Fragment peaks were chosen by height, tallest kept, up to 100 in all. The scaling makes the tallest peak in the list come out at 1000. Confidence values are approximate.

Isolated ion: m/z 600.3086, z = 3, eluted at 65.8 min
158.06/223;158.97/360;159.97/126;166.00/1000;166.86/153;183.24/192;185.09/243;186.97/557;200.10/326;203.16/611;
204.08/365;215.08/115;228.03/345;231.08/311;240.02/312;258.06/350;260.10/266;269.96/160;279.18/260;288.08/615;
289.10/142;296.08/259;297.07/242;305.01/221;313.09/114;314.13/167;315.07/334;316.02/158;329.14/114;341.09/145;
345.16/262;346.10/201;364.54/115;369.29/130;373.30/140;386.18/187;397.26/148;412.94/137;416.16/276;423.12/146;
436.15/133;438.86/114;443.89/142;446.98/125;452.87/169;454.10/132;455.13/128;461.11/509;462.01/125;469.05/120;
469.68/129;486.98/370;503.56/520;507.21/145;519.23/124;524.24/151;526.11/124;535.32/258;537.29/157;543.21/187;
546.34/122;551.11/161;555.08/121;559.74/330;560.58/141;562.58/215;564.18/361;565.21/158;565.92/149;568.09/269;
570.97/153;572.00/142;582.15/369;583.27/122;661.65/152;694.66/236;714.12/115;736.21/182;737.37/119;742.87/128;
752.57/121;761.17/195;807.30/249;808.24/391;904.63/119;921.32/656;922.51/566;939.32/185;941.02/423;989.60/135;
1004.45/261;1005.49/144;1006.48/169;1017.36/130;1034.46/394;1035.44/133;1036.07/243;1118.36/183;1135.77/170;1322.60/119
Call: LNIGHSNANITGEQALF
Confidence: 0.99
Runners-up: none in contention
Mods: none
Molecular formula: C78H123N23O26
Backbone bonds with an ion: 10 of 16
Neutral mass: 1797.904 Da
Peptide ends: one end was not made by the enzyme
Fragment assignments: 166.00: y1, 921.32: b9, 461.11: b9++, 1034.46: b10, 228.03: b2, 200.10: a2, 279.18: y2, 535.32: b5, 807.30: b8, 761.17: b15++, 736.21: b7, 661.65: b13++, 341.09: b3, 1035.44: b10 isotope, 313.09: a3

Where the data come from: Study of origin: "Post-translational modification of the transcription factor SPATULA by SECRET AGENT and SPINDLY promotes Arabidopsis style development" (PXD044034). Organism: Arabidopsis thaliana. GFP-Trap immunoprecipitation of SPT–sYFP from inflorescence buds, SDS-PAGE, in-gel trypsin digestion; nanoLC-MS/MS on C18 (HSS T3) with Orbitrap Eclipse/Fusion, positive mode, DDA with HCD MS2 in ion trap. Conditions of this sample: material: inflorescence. Protease for the digest: trypsin. MS2 fragmentation method: HCD. Fragment tolerance: 0.5 m/z.